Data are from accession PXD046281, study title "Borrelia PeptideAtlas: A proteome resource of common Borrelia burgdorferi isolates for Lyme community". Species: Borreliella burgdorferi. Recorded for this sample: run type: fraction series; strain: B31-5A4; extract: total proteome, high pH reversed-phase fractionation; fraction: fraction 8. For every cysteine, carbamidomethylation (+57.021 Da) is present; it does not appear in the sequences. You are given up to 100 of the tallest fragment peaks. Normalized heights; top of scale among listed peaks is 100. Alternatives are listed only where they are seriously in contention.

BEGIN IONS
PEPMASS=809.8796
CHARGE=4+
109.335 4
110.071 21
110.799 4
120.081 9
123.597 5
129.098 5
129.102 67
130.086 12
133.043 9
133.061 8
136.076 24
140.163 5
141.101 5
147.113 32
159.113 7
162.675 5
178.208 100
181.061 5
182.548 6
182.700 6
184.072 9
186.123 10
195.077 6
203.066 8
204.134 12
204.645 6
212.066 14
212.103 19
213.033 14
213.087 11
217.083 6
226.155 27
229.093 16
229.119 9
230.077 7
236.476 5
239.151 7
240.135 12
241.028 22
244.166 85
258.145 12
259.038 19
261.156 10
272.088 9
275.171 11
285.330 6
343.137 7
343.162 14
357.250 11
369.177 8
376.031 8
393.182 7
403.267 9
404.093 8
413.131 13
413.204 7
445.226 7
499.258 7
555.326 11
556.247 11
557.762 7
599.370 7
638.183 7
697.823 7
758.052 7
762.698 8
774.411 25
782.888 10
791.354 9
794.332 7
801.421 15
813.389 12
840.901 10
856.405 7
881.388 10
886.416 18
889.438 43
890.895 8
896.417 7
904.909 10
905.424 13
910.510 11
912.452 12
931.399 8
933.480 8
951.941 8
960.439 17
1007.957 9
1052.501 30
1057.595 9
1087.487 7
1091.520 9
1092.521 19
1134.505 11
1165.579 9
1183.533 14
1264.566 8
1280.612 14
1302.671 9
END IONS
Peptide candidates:
1) NNNNVKEVSDSVQEDGLNDLYN[+0.9840]NQEKQK, probability 0.90
2) NNNNVKEVSDSVQEDGLNDLYNN[+0.9840]QEKQK, probability 0.05
PTMs: deamidation on N22; Formula: C132H210N40O55; Precursor error: +0.9 ppm; Cleavages seen: 15 of 27; Residues whose order the peaks leave open: N4-V5, K6-E7, S9-D10, S11-D15, G16-N18, N23-E25
What each peak is, taking the likeliest candidate:
* 129.102 = y1-H2O
* 130.086 = y1-NH3
* 136.076 = Imm-Y
* 147.113 = y1
* 212.066 = b2-NH3
* 229.093 = b2
* 258.145 = y2-NH3
* 275.171 = y2
* 343.137 = b3
* 343.162 = int. LND
* 403.267 = y3
* 445.226 = y7++
* 556.247 = b5
* 557.762 = b10++
* 774.411 = y6
* 782.888 = y13++
* 813.389 = b7
* 889.438 = y7
* 912.452 = b8
* 960.439 = y16-NH3++
* 1052.501 = y8
* 1165.579 = y9
* 1183.533 = b11-H2O
* 1280.612 = y10